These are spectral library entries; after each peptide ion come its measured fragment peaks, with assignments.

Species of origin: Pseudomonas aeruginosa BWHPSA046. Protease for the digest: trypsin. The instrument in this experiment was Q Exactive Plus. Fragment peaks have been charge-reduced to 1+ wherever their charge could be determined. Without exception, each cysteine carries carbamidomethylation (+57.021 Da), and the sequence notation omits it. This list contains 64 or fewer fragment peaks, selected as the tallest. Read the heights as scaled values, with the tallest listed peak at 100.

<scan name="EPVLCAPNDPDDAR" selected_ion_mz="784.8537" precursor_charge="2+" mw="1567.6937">
<mass>150.903 175.119 179.719 232.140 246.156 280.165 283.139 361.184 393.250 410.641 421.244 506.557 560.277 573.181 573.257 656.351 659.359 714.592 717.561 766.384 899.381 970.422 977.051 1027.990 1108.500 1130.448 1243.540 1553.933</mass>
<i>6 20 5 8 33 23 12 7 23 6 31 6 16 8 54 13 8 8 7 7 100 66 7 15 8 20 11 7</i>
<ann>"" "y1" "" "" "y2" "" "internal APN" "y3" "" "" "b4-H2O" "" "" "" "y5" "" "" "" "" "" "y8" "y9" "" "" "" "y10" "y11" ""</ann>
</scan>
Posterior probability: 0.99